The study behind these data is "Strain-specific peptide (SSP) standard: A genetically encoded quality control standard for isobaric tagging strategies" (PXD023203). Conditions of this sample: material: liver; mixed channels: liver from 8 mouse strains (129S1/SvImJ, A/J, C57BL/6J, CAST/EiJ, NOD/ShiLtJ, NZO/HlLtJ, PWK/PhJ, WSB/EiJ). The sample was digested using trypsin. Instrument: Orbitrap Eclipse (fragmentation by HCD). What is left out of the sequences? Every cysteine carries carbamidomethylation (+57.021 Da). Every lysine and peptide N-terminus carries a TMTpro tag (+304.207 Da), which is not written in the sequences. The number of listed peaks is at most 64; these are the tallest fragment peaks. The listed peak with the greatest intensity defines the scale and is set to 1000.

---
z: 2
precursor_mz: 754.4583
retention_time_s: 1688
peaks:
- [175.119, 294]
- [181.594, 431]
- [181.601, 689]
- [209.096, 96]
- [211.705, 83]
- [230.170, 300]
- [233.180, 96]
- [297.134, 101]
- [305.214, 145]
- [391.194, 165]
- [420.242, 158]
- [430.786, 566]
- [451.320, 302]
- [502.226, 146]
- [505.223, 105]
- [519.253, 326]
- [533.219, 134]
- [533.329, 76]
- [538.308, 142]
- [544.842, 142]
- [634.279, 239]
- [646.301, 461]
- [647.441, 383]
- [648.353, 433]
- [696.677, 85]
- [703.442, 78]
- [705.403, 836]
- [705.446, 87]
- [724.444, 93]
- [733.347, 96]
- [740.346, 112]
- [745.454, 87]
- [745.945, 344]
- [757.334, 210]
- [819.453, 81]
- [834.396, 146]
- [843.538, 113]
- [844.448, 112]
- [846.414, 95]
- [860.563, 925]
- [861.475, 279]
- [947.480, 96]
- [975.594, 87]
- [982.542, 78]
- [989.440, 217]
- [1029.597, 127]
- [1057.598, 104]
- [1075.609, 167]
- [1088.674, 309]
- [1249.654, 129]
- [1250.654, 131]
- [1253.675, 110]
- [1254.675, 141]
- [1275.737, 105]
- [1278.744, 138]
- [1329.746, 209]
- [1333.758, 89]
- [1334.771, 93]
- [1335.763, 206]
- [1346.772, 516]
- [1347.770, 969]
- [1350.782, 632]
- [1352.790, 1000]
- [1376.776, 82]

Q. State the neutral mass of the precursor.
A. 1506.902 Da. Working: subtract the proton mass 1.00728 from the m/z, then multiply by 2.

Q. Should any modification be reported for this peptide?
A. Modifications to report: none.

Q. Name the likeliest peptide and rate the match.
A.
- DIDGRPVK	0.99

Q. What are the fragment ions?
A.
ion	m/z
y1	451.32
y3	647.44
y5	860.56
y5^2	430.79
y6	975.59
y7	1088.67
y7^2	544.84
b1	420.24
b2	533.33
b3	648.35
b5	861.48
b7	1057.60
y5-NH3	843.54
b5-NH3	844.45
a7	1029.60
p-H2O^2	745.45
p-NH3^2	745.95
tag ion	305.21

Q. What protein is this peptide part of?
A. Dehydrogenase/reductase SDR family member 1 (Dhrs1, Q99L04), residues 266 to 273.